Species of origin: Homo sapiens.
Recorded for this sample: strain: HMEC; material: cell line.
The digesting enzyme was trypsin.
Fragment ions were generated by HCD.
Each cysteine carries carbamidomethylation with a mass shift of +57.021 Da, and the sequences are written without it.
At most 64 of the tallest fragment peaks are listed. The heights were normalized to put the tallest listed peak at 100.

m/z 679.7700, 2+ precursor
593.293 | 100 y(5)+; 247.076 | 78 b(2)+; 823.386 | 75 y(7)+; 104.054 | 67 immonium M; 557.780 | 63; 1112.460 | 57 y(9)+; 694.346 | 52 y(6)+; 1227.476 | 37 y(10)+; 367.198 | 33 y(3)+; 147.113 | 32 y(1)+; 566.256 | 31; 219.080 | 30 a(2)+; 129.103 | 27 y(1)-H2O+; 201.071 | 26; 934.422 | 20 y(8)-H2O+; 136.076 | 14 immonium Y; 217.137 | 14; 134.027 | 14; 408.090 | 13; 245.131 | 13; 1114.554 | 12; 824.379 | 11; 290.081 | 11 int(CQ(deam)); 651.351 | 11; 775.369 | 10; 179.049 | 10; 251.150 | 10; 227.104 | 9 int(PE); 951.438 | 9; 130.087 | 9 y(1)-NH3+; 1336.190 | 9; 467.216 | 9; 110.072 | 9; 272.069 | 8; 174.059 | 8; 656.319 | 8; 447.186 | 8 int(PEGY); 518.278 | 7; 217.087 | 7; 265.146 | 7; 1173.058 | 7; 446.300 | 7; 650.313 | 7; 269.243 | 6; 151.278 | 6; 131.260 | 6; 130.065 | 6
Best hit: MDCQ(deam)ETPEGYK (prob. 98%)
Mods: deamidation on Q4
Chemical formula: C55H83N13O23S2
Mass error: +6.5 ppm
Backbone bonds with an ion: 7 of 10
Protein match: Filamin-B (FLNB, O75369)
Neutral mass: 1357.525 Da